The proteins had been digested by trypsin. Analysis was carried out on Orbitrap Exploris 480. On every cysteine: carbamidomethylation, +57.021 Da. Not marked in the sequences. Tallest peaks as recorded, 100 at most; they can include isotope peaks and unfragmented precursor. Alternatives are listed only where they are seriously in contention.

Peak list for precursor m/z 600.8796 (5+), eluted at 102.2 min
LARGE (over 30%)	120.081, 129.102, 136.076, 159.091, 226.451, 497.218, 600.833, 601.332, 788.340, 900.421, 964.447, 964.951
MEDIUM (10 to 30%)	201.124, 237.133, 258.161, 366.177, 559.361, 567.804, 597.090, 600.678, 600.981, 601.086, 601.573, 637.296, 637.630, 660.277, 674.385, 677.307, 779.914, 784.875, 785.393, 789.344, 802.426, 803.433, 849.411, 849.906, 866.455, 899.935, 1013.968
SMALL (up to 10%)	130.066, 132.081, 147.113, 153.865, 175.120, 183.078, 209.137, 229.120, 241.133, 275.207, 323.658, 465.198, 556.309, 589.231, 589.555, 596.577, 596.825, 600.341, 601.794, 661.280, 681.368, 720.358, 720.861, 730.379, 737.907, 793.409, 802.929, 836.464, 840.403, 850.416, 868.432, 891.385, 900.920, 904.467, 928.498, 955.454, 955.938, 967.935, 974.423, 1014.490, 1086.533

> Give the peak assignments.
y1 +K = 147.113, y2 +K = 275.207, y5 +GQV = 559.361, y6 +D = 674.385, y8 +TE = 904.467, y12²⁺ = 720.358, y13²⁺ +E = 784.875, y14²⁺ +E = 849.411, y15²⁺ +T = 899.935, y16²⁺ +E = 964.447, y17²⁺ +V = 1013.968, b2 +HV = 237.133, b3 +E = 366.177, b4 +M = 497.218, b5 +Y = 660.277, b6 +Q = 788.340, b7 +W = 974.423, y1-H2O = 129.102, y14-H2O²⁺ = 840.403, y16-H2O²⁺ = 955.454, y16-NH3²⁺ = 955.938, a2 = 209.137, internal VE-CO = 201.124, internal VE = 229.120, Imm-Y = 136.076, Imm-W = 159.091, b5 M+1 = 661.280, y12²⁺ M+1 = 720.861, b6 M+1 = 789.344, y14²⁺ M+1 = 849.906, y16²⁺ M+1 = 964.951

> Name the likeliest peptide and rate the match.
1) HVEMYQWVETEESREYTEDGQVKK | very high

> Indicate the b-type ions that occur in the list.
b2, b3, b4, b5, b6 and b7.